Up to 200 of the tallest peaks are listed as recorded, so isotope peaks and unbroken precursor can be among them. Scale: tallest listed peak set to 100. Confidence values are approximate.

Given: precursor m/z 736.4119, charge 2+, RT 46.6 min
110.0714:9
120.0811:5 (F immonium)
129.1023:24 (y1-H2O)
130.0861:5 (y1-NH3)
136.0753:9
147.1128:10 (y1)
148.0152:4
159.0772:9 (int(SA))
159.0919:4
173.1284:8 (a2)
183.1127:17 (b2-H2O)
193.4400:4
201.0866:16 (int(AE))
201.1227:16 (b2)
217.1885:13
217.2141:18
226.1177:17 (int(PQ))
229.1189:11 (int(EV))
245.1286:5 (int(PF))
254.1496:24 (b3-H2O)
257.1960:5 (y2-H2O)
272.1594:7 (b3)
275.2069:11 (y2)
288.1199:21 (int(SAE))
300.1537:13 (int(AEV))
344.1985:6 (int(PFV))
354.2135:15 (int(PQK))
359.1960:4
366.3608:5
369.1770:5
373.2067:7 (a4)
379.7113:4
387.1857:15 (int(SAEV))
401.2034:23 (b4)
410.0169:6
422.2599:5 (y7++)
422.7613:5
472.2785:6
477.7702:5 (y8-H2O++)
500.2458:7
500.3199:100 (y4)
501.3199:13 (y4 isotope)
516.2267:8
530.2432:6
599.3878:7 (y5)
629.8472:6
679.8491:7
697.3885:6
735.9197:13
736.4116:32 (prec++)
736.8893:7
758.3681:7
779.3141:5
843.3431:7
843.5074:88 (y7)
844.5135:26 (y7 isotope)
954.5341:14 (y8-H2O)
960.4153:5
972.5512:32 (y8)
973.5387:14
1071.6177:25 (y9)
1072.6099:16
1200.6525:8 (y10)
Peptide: LSAEVEPFVPQKK (prob. 0.99)
Modified residues: none | Formula: C68H110N16O20 | Bond coverage: 9 of 12 | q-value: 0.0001 | Protein: Selenocysteine insertion sequence-binding protein 2-like (Secisbp2l, Q6A098) | Position in protein: 12-24 | Species: Mus musculus | Observed mass: 1470.809 Da | Order taken from the database: L1-S2, P7-F8, P10-Q11

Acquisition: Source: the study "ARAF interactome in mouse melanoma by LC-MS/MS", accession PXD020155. Sample organism: Mus musculus. Recorded for this sample: strain: NRAS-mutated mouse melanoma cells; material: cultured melanoma cells; medium: HAM F-12 with 10% fetal bovine serum; extract: anti-ARAF immunoprecipitation, on-bead tryptic digest. The proteins underwent trypsin digestion. Mass spectrometer: Q Exactive HF-X. Fragmentation method: HCD.